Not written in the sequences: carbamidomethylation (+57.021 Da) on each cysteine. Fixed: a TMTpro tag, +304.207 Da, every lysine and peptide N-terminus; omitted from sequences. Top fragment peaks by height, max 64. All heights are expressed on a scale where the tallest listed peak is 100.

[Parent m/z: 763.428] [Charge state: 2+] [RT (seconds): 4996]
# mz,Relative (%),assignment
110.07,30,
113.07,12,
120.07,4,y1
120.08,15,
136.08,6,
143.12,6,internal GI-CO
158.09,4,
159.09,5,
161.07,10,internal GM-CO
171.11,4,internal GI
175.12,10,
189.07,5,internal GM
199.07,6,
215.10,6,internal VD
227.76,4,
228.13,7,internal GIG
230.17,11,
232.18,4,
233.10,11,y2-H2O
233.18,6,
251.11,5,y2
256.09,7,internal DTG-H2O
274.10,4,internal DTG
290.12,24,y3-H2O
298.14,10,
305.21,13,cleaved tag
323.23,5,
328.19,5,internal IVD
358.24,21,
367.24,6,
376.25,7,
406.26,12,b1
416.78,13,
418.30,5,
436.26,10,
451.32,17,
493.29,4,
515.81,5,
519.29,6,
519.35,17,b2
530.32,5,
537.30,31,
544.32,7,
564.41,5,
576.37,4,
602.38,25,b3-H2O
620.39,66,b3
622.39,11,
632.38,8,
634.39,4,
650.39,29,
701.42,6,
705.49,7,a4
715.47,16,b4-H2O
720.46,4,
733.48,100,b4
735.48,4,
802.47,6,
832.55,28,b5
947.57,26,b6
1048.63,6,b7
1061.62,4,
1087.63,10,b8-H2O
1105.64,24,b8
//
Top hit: TLTIVDTGIGMT (low) or TLTLVDTGIGMT (low)
These differ only by I and L, which have the same mass.

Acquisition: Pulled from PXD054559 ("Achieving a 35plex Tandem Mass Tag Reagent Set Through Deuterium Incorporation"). The material is from Homo sapiens. The sample: material: cells. Cleaved with trypsin. The fragmentation method was HCD.